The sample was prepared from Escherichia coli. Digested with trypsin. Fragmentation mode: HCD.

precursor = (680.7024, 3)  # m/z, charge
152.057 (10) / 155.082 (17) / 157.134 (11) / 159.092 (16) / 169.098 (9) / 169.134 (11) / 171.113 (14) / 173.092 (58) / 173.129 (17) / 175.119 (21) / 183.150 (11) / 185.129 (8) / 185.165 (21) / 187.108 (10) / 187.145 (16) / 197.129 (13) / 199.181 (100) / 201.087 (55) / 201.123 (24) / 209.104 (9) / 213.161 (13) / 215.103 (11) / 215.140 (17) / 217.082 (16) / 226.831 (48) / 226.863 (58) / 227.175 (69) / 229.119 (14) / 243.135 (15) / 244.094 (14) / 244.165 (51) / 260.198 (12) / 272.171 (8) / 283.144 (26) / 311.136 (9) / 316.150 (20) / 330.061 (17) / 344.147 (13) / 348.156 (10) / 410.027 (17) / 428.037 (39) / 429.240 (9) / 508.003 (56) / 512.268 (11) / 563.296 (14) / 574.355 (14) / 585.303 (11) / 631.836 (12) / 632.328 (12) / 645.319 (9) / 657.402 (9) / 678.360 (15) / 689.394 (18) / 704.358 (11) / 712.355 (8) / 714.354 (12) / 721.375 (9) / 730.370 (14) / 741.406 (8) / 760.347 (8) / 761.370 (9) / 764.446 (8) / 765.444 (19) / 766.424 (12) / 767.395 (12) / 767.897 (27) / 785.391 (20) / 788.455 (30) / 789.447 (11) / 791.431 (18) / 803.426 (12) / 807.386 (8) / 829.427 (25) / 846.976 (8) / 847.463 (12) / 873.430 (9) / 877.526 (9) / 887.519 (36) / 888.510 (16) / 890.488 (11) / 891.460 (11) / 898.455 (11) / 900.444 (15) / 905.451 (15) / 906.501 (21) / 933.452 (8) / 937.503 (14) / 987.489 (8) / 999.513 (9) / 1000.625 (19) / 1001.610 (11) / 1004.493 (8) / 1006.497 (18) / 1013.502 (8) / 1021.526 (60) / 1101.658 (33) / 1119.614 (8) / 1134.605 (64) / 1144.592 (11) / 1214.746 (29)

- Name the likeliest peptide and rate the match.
  AEFYSEVLTIVVDGKEIK
Conf.: 0.99
Close rivals: n/a

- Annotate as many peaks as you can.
  * 173.092 = a2
* 201.087 = b2
* 260.198 = y2
* 348.156 = b3
* 574.355 = y5
* 657.402 = y12²⁺
* 689.394 = y6
* 765.444 = y14²⁺
* 788.455 = y7
* 846.976 = y15²⁺
* 887.519 = y8
* 1101.658 = y10
* 1214.746 = y11

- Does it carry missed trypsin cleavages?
  The peptide has 1, after K15.